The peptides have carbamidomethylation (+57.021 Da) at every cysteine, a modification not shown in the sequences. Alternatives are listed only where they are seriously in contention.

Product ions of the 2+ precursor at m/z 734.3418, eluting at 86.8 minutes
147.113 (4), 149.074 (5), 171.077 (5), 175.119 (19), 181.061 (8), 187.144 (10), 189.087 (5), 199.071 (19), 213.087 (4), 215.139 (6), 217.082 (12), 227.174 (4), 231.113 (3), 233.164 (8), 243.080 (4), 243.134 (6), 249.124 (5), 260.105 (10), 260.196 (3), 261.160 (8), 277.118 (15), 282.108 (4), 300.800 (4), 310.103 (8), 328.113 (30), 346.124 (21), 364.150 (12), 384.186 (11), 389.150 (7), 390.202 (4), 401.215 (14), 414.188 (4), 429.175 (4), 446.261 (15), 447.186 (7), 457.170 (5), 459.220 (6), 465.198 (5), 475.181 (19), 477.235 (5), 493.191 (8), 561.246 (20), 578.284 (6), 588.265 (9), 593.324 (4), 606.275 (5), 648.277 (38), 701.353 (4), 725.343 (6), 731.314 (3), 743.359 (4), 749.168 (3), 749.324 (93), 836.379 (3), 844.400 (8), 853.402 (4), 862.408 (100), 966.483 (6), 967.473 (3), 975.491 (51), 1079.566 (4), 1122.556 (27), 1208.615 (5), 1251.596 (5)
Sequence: ESEFLLTSCPER 0.99
Modifications: only the fixed ones
Calculated monoisotopic mass: 1466.6711 Da
Intensity explained: 80%
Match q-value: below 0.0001
Organism: Rattus norvegicus
Measured neutral mass: 1466.669 Da
Stretches of unproven order: E1-S2, P10-E11
Fragment annotation: 175.119 y1, 401.215 y3, 561.246 y4, 648.277 y5, 749.324 y6, 862.408 y7, 975.491 y8, 1122.556 y9, 1251.596 y10, 217.082 b2, 346.124 b3, 493.191 b4, 606.275 b5, 384.186 y3-NH3, 731.314 y6-H2O, 844.400 y7-H2O, 199.071 b2-H2O, 328.113 b3-H2O, 475.181 b4-H2O, 588.265 b5-H2O, 701.353 b6-H2O, 189.087 a2, 465.198 a4, 578.284 a5, 725.343 precursor-H2O++, 187.144 int(LT-CO), 215.139 int(LT), 227.174 int(LL), 233.164 int(FL-CO), 249.124 int(EF-CO), 261.160 int(FL), 277.118 int(EF), 364.150 int(SEF), 390.202 int(EFL), 477.235 int(SEFL)
Probably mixed in: MQELLQTQDFSK/2 at m/z 734.36, with 147.113 y1, 260.105 b2, 389.150 b3, 853.402 y7, 966.483 y8, 1079.566 y9, 1208.615 y10

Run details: The biological material was derived from Rattus norvegicus. Recorded for this sample: strain: Sprague-Dawley; material: liver; treatment: disulfiram; dose: 100 mg/kg body weight; medium: standard diet; time: 12 weeks. Enzyme: trypsin. Spectra were recorded on Q Exactive using HCD fragmentation.